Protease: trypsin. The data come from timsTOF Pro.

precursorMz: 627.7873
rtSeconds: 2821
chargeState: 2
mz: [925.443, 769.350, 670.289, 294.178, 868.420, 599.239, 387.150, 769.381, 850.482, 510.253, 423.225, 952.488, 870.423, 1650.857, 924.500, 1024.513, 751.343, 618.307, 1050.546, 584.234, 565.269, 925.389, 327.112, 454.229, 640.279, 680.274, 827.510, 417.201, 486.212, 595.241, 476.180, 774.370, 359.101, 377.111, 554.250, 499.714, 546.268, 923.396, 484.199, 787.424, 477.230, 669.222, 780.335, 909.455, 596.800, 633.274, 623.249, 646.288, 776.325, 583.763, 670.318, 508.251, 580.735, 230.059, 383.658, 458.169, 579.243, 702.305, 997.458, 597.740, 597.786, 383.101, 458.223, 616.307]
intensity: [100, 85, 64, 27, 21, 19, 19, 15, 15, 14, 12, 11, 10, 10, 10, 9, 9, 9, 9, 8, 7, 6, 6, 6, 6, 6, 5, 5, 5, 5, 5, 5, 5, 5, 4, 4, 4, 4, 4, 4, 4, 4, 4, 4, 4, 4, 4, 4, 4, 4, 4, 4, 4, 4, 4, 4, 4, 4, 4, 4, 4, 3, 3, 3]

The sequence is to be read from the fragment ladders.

The neutral mass is 1253.560 Da for the 2+ precursor at m/z 627.7873.

Reading the y ions from the C-terminus, with water plus a proton (19.018) as the start:
y2 294.178: +275.160 = a gap that may be F + K (this step gives no order)
y3 423.225: +129.047 = E
y4 510.253: +87.028 = S
y5 670.289: +160.036 = C(+57.02)
y6 769.350: +99.061 = V
y7 868.420: +99.070 = V
y8 925.443: +57.023 = G
y9 1024.513: +99.070 = V
Gap from the last y ion to MH+: 230.05 = a mass that would fit D + D

Series: b; read from: N-terminus; start: a proton (1.007):
b? 387.150: +386.143 = an unresolved gap
b? 486.212: +99.062 = V

Result: {230.05}VGVVC(cam)SE{275.160}, incomplete where a mass is shown.

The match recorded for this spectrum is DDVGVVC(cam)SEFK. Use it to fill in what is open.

Gap 230.05 -> DD (230.054)
Gap 275.160 -> FK (275.163)
Calculated mass 1253.560 Da; observed 1253.560 Da.

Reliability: confident, 99%
Annotation: 294.178 (y2), 423.225 (y3), 510.253 (y4), 670.289 (y5), 769.350 (y6), 868.420 (y7), 925.443 (y8), 1024.513 (y9), 387.150 (b4), 486.212 (b5), 751.343 (y6-H2O), 454.229 (y8-H2O^2), 458.223 (a5), 359.101 (internal C(cam)SE-H2O), 377.111 (internal C(cam)SE), 476.180 (internal VC(cam)SE)